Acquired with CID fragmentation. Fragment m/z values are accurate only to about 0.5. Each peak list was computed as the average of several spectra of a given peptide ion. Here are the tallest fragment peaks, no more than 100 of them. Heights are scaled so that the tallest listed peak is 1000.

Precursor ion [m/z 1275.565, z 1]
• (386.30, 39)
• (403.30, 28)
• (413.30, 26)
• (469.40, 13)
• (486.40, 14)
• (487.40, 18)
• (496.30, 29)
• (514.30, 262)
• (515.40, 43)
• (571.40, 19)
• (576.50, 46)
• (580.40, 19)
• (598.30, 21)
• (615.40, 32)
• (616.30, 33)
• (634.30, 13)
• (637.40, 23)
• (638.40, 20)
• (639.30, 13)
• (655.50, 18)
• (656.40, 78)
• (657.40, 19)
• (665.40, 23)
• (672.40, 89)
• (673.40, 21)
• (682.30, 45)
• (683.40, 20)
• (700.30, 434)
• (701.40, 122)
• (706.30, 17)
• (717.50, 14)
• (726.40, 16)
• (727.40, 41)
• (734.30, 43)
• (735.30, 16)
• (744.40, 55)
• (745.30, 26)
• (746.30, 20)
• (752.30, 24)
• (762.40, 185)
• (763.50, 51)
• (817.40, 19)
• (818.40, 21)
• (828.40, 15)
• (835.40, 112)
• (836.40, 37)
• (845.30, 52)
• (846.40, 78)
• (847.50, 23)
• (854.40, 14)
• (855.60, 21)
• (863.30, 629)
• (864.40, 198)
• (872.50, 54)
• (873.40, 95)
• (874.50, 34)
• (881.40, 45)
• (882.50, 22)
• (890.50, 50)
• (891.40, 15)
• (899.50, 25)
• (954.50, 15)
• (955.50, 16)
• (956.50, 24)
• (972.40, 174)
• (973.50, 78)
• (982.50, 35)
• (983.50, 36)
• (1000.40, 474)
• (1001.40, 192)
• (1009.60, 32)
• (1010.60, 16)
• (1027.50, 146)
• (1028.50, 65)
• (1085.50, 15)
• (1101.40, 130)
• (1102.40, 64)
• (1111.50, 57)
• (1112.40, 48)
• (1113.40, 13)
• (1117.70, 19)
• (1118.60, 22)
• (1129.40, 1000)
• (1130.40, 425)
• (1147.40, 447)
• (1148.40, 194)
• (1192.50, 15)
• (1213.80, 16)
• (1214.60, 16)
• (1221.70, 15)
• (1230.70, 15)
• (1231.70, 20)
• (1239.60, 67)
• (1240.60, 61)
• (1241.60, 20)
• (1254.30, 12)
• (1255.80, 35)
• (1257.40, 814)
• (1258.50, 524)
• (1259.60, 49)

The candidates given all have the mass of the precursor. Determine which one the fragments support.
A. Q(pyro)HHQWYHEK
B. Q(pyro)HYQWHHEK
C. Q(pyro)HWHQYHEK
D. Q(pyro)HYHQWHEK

Q(pyro)HHQWYHEK, listed as A. Matched b and y ions: 11 for A, 7 for B, 7 for C and 7 for D.

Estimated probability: 0.99
Peak annotations: y5 762.40 | y7 1027.50 | b4 514.30 | b5 700.30 | b6 863.30 | b7 1000.40 | b8 1129.40 | y6-17 873.40 | b5-18 682.30 | b8-18 1111.50 | a5 672.40 | a6 835.40 | a7 972.40 | a8 1101.40 | b4+i 515.40 | b5-18+i 683.40 | b5+i 701.40 | y5+i 763.50 | b6+i 864.40 | y6-17+i 874.50 | b7+i 1001.40 | y7+i 1028.50 | b8-18+i 1112.40 | b8+i 1130.40